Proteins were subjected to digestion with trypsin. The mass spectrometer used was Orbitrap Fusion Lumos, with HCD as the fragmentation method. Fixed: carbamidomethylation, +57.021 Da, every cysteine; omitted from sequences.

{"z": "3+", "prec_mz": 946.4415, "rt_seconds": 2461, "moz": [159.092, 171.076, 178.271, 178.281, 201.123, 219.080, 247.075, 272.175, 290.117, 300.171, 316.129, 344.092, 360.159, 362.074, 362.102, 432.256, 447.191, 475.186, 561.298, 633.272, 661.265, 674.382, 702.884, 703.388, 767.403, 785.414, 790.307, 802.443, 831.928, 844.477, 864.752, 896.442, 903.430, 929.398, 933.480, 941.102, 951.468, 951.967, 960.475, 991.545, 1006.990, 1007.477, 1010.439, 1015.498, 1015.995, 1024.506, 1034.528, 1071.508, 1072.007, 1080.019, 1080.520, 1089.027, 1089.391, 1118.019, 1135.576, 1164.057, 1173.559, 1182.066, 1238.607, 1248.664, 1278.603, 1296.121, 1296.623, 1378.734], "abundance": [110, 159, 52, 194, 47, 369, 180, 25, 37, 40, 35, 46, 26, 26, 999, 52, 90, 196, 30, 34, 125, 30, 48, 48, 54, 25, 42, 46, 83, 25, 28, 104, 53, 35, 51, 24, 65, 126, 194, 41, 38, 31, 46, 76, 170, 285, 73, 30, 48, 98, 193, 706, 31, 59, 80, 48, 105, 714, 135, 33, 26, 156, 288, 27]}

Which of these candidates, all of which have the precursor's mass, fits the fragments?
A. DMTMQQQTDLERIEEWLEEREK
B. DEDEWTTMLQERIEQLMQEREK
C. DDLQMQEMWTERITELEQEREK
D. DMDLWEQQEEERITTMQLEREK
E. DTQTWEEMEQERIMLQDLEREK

Answer: D
For the b and y ions, the match counts are 4 for A, 3 for B, 3 for C, 23 for D and 3 for E.

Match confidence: 99%
Ion assignments: 362.102 (b3+); 1182.066 (y18++); 1089.027 (y17++); 219.080 (a2+); 1296.623 (y20++ iso1); 1024.506 (y16++); 475.186 (b4+); 960.475 (y15++); 1080.520 (y17-NH3++); 247.075 (b2+); 1015.995 (y16-NH3++); 1296.121 (y20++); 1238.607 (y19++); 951.967 (y15-NH3++); 661.265 (b5+); 159.092 (immonium W); 1173.559 (y18-NH3++); 896.442 (y14++); 1080.019 (y17-H2O++); 447.191 (a4+); 831.928 (y13++); 1135.576 (y9+); 1015.498 (y16-H2O++); 1034.528 (y8+); 951.468 (y15-H2O++); 767.403 (y12++); 432.256 (y3+); 933.480 (y7+); 703.388 (y11++ iso1); 702.884 (y11++); 344.092 (b3-H2O+); 802.443 (y6+); 790.307 (b6+); 300.171 (int(LW)); 316.129 (int(WE)); 633.272 (a5+); 1248.664 (y10+); 561.298 (y4+); 674.382 (y5+); 360.159 (int(MDL)); 272.175 (int(LW-CO)); 785.414 (y6-NH3+)